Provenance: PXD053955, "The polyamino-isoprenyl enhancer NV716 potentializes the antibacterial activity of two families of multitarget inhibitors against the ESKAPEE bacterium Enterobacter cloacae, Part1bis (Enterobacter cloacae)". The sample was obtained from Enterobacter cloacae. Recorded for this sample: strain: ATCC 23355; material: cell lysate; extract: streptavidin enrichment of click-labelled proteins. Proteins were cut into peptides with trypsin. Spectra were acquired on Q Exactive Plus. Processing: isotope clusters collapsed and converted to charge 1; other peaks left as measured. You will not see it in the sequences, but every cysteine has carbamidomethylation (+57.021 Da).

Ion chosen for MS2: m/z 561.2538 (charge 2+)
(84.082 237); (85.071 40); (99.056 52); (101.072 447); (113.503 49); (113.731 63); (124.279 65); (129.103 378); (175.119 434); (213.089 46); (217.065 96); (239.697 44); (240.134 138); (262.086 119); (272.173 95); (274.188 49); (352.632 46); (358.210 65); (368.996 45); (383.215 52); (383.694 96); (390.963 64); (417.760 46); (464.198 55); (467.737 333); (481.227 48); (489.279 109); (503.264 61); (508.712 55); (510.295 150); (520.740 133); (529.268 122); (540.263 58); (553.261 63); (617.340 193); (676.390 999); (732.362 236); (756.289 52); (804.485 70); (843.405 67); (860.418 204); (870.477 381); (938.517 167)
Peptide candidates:
#1 M(+15.99)NQDQNTVR	99%
Modifications: oxidation on M1
Elemental formula: C42H72N16O18S
Precursor mass error: -0.1 ppm
Measured neutral mass: 1120.493 Da
Order taken from the database: M1-N2, N6-T7
Peak assignments: 101.072 (imm(Q)); 175.119 (y1); 732.362 (y6); 860.418 (y7); 617.340 (y5); 262.086 (b2); 489.279 (y4); 843.405 (y7-NH3); 358.210 (y3-NH3); 274.188 (y2)